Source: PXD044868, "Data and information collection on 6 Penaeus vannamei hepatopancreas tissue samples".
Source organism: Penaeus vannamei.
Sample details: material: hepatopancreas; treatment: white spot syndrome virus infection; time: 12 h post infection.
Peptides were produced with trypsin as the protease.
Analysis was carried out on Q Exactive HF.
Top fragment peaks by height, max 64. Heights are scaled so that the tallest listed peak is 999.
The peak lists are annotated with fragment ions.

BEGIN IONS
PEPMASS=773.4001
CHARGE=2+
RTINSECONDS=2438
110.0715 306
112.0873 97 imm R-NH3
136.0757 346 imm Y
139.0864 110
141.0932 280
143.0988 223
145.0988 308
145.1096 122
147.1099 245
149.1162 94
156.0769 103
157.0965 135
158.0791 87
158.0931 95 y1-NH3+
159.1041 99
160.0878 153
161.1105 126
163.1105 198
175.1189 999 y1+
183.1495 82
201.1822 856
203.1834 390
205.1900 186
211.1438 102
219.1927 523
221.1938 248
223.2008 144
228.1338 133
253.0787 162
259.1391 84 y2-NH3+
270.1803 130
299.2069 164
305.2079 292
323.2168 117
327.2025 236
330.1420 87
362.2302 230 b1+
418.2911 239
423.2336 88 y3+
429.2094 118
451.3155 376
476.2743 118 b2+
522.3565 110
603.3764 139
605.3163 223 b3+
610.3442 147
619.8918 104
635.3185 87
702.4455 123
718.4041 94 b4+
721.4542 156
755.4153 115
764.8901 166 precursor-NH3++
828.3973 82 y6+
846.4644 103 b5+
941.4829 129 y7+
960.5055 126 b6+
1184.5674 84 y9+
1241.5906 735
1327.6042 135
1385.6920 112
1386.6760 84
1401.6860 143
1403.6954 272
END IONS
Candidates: {"(itraq8)-GNELQNYFTR": 0.99}
Molecular formula: C61[13C]7H104N19[15N]O21
Precursor error: -2.2 ppm
Matched intensity: 24%
Cleavages seen: 8 of 9
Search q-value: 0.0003
From protein: Putative ATP-binding cassette sub-family E member 1 (C7M84_002340, A0A423TR64)
Stretches of unproven order: F8-T9